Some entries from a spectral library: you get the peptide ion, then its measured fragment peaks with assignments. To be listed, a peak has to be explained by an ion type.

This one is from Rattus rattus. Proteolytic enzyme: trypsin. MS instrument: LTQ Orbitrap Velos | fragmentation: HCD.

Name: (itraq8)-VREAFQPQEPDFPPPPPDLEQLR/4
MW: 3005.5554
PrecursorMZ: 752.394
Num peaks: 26
175.119 19 y1
195.113 12 internal PP
213.087 48 internal PD
226.118 30 internal QP
355.161 44 internal PQE
360.156 12 internal PDF
416.262 11 y3
484.263 59 y8²⁺
518.296 95 b6²⁺
532.790 40 y9²⁺
567.241 25 internal PQEPD
581.316 28 y10²⁺
630.852 56 b8²⁺
658.388 46 y5
695.374 100 b9²⁺
773.414 11 y6
792.903 13 b11-NH3²⁺
801.414 80 b11²⁺
870.467 40 y7
874.948 13 b12²⁺
907.526 20 b5
967.521 64 y8
1007.591 23 a6
1035.585 95 b6
1064.572 69 y9
1161.627 53 y10
Conf.: 0.99